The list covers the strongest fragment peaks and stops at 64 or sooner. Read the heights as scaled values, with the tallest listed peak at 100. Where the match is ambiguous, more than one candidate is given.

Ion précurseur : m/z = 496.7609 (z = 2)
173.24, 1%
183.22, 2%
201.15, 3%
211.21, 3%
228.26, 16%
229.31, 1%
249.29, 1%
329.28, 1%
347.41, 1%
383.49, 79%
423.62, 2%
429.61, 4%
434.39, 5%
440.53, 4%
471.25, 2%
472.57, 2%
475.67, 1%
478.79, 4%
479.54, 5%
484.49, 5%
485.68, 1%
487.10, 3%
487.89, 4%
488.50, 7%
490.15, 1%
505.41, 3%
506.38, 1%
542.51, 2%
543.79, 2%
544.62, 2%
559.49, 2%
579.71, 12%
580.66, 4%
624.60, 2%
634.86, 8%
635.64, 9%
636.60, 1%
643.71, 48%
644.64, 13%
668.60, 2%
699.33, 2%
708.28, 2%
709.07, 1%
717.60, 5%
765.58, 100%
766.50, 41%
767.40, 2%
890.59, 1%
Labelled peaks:
ion	m/z
y4	434.39
y5	505.41
y6	668.60
y7	765.58
y7(2+)	383.49
y8(2+)	440.53
b2	228.26
b2-NH3	211.21
prec-H2O(2+)	487.89
y5+i	506.38
y7+i	766.50
Putative peptide: LNPYASTAR 0.99
Precursor error: -1.5 ppm; Cleavages seen: 5 of 8; Measured neutral mass: 991.507 Da

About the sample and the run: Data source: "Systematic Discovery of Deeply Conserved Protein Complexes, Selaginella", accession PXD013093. Sample origin: Selaginella moellendorffii. Sample conditions: run type: fraction series; material: green tissue; extract: native protein extract, size exclusion chromatography; fraction: SEC fraction 05. Enzyme: trypsin. MS used: Orbitrap Fusion Lumos. Fragments were measured at unit resolution, so match them within 0.5 m/z.